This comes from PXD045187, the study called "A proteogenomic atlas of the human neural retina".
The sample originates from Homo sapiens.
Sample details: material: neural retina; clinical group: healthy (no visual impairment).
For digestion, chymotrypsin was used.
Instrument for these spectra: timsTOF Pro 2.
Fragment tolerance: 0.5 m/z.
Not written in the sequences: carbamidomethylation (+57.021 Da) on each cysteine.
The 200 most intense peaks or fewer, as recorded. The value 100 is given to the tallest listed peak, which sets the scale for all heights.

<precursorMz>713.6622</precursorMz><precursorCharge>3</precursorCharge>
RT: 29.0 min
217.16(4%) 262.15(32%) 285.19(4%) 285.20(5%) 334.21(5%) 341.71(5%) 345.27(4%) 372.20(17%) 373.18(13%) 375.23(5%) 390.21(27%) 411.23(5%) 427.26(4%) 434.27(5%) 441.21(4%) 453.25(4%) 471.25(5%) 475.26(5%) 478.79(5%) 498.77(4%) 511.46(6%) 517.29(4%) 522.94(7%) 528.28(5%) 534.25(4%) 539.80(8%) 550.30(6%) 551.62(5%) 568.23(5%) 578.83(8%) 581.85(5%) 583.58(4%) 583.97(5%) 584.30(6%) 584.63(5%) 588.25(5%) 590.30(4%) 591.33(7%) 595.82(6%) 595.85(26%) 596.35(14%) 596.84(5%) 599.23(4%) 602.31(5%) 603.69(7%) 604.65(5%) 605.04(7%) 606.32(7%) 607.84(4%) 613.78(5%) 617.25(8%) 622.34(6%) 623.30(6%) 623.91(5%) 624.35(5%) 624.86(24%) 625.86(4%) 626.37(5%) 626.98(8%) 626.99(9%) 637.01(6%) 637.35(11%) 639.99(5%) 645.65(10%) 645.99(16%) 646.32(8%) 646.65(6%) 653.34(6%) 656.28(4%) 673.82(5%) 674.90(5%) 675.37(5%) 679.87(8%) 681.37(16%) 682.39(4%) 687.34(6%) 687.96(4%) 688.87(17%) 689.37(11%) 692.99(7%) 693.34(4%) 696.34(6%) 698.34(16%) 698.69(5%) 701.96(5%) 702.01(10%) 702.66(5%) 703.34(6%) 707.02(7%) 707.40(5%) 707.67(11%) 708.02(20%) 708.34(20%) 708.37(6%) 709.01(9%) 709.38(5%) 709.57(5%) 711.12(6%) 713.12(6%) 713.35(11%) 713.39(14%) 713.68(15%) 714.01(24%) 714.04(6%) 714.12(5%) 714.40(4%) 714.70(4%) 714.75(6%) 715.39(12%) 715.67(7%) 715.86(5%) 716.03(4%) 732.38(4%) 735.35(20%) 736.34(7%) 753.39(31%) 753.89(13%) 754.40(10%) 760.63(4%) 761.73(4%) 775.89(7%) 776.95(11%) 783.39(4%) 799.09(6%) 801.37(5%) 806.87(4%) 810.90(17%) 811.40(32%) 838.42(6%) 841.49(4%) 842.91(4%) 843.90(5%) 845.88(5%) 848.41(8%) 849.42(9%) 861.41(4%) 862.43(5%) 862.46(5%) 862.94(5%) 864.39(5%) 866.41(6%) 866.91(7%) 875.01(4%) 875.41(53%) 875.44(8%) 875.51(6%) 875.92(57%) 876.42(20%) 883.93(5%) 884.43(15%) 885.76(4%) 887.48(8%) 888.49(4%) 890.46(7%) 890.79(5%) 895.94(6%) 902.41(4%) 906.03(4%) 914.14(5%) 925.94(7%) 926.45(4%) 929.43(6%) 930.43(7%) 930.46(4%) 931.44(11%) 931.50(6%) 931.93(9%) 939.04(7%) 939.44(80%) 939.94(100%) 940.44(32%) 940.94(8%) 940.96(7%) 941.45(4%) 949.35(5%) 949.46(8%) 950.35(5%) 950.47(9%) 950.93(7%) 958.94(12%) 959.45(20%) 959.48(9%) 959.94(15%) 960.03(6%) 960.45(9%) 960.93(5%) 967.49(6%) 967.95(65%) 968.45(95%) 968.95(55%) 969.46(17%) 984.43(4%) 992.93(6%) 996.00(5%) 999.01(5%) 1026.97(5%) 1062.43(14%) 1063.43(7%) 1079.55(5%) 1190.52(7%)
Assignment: SFKAGDELTKLGEEDEQGW [secure, 99%]
Modifications: none | Theoretical neutral mass: 2137.9804 Da | Error: -7.3 ppm | Bonds covered: 11 of 18 | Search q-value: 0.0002 | Protein match: Protein kinase C and casein kinase substrate in neurons protein 1 (PACSIN1, Q9BY11) | Position in protein: 405-423 | Observed mass: 2137.965 Da | Order taken from the database: S1-A4, G5-D6, T9-K10, L11-E13
Labelled peaks:
262.15,y2
372.20,y3-H2O
390.21,y3
434.27,b4
595.85,y10(2+) or b11(2+)
606.32,b6
626.99,b17(3+)
646.32,y11(2+)
688.87,b13(2+)
708.02,p-H2O(3+)
735.35,b7
736.34,b7 13C
753.39,b14(2+)
810.90,b15(2+)
848.41,b8
875.41,b16(2+)
939.94,b17(2+)
949.46,y8 or b9
968.45,b18(2+)
1062.43,y9
1063.43,y9 13C